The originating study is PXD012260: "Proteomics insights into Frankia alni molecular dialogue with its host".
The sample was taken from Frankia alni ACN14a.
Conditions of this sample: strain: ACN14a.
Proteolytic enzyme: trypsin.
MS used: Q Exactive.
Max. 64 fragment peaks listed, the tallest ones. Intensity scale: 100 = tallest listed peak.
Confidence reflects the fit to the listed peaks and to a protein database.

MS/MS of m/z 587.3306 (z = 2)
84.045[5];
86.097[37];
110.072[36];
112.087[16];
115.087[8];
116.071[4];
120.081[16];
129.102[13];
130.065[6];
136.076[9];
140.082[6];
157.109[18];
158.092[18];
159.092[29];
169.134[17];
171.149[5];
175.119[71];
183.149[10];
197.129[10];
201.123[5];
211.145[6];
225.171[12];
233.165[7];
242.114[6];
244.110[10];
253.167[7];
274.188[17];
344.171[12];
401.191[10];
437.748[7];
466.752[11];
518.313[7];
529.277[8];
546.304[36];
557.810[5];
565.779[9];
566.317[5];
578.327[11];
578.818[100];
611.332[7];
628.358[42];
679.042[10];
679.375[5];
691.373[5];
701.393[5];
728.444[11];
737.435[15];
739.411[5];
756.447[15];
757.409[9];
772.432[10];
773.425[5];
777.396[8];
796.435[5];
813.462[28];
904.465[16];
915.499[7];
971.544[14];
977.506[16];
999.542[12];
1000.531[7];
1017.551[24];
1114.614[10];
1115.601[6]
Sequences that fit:
1. RLFEPLGWR	99%
Theoretical neutral mass: 1172.6455 Da
Precursor mass error: +1.0 ppm
Matched intensity: 66%
Backbone bonds with an ion: 6 of 8
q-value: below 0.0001
Species: Frankia alni
Measured neutral mass: 1172.647 Da
Order not shown by the fragments: F3-E4, P5-L6
What each peak is: 84.045 = immonium E-18, 86.097 = immonium L/I, 112.087 = immonium R-17, 120.081 = immonium F, 157.109 = y1-18, 158.092 = y1-17, 159.092 = immonium W, 175.119 = y1, 183.149 = int. PL-28, 211.145 = int. PL, 244.110 = int. GW, 253.167 = b2-17, 344.171 = y2-17, 401.191 = y3-17, 518.313 = a4, 529.277 = b4-17, 546.304 = b4, 578.327 = parent-18(2+), 578.818 = parent-17(2+), 611.332 = y5-17, 628.358 = y5, 728.444 = a6, 739.411 = b6-17, 756.447 = b6, 796.435 = b7-17, 813.462 = b7, 904.465 = y7, 971.544 = a8, 999.542 = b8, 1000.531 = y8-17, 1017.551 = y8